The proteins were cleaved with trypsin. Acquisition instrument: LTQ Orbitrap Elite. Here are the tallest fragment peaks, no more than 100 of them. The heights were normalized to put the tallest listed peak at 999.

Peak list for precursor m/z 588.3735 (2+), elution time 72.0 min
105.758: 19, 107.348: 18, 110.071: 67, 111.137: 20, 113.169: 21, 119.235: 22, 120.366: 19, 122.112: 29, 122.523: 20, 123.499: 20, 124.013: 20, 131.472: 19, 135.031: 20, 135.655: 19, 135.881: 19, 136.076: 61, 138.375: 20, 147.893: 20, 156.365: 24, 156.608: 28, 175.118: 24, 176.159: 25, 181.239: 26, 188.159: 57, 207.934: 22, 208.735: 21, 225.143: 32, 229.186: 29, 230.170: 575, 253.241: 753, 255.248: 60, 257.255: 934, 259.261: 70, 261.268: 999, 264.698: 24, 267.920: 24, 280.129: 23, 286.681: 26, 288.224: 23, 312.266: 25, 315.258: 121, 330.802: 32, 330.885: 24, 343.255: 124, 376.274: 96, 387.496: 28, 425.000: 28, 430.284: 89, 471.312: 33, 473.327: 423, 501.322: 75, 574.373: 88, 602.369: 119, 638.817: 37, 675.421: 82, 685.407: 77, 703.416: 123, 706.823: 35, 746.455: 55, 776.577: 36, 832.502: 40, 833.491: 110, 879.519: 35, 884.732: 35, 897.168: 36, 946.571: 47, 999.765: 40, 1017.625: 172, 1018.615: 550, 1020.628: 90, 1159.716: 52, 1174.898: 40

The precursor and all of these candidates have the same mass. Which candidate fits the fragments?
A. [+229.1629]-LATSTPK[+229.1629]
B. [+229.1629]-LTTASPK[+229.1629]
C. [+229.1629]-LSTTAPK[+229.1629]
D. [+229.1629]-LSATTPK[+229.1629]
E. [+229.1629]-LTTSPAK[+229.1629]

D. Matched ions (b and y): 7 for A, 5 for B, 7 for C, 11 for D and 3 for E.

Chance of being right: 99%
Peak assignments:
230.170: whole tag
315.258: a(1)
343.255: b(1)
376.274: y(1)
430.284: b(2)
473.327: y(2)
501.322: b(3)
574.373: y(3)
602.369: b(4)
675.421: y(4)
685.407: b(5)-H2O
703.416: b(5)
746.455: y(5)
833.491: y(6)